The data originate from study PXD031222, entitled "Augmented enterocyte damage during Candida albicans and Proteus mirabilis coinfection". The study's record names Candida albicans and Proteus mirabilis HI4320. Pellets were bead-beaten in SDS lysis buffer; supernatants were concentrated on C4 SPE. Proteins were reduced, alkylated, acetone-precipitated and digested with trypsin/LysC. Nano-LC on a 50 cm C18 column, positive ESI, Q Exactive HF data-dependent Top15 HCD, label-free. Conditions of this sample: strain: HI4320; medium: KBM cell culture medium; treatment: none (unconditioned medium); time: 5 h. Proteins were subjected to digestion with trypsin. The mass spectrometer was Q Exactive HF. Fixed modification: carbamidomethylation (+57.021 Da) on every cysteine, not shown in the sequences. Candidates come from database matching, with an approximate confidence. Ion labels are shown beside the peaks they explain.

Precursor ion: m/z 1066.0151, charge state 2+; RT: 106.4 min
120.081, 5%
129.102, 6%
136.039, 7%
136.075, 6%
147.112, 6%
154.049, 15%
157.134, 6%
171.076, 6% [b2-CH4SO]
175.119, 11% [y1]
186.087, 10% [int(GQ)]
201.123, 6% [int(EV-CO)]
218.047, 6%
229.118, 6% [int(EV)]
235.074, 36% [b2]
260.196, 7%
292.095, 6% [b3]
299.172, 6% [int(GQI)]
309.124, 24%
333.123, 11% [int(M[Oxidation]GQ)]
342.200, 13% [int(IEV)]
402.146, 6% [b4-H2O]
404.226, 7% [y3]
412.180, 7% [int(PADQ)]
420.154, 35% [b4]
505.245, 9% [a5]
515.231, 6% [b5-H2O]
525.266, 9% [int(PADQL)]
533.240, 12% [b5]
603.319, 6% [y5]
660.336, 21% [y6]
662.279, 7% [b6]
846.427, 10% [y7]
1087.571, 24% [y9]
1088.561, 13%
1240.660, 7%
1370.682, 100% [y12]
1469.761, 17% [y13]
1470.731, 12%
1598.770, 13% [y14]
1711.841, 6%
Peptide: SM[Oxidation]GQIEVPADQLWGAQTQR [almost certain]
Formula: C90H143N27O31S
Precursor error: -0.4 ppm
Cleavages seen: 12 of 18
Protein's organism: Proteus mirabilis
Termini: one end was not made by the enzyme
Order taken from the database: S1-M2, P8-D10, Q11-L12, A15-Q16, T17-Q18